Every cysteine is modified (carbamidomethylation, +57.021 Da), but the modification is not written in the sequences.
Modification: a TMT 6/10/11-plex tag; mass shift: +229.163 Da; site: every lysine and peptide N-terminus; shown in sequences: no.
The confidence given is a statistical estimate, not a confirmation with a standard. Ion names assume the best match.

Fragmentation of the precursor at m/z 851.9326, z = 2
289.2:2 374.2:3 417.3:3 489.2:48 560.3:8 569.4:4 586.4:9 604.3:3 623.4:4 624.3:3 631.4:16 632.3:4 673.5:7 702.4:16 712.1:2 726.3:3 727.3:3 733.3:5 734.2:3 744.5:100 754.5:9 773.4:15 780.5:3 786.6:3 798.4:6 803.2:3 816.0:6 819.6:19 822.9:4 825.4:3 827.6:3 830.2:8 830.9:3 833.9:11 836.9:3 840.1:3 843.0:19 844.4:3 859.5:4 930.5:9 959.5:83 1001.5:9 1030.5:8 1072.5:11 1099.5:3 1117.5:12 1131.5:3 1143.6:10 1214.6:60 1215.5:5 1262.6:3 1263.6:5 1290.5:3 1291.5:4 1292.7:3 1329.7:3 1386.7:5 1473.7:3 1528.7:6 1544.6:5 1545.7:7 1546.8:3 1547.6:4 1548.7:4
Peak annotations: 586.4 y5 | 673.5 y6 | 744.5 y7 | 859.5 y8 | 930.5 y9 | 1001.5 y10 | 1072.5 y11 | 1143.6 y12 | 1329.7 y14 | 374.2 b2 | 560.3 b4 | 631.4 b5 | 702.4 b6 | 773.4 b7 | 844.4 b8 | 959.5 b9 | 1030.5 b10 | 1117.5 b11 | 1528.7 b15 | 569.4 y5-17 | 727.3 y7-17 | 1099.5 b11-18 | 489.2 b3 or y4 | 1214.6 y13 or b12 | 843.0 p-18^2 | 632.3 b5+i
Top hit: SGDAAAAADASPSLNR (very strong)
Modified residues: only the fixed ones
Matched intensity: 73%
Protein match: Erythroid differentiation-related factor 1 (EDRF1, Q3B7T1)
Protein's organism: Homo sapiens
Precursor neutral mass: 1701.851 Da

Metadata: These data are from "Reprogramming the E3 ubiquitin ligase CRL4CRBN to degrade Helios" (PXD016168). Taxonomy: Homo sapiens. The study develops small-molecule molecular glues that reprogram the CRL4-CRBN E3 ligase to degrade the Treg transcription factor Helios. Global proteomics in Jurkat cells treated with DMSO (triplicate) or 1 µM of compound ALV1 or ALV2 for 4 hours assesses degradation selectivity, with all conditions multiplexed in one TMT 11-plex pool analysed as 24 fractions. Conditions of this sample: run type: fraction series; strain: Jurkat; material: cells; health: T-cell acute lymphoblastic leukemia cell line; time: 4 hours; tmt channels: vehicle (DMSO) x3, ALV1 1 µM, ALV2 1 µM; fraction: 6. Digestion of the proteins employed trypsin. Spectra from Orbitrap Fusion Lumos, fragmentation method CID. Fragment m/z values are accurate only to about 0.5.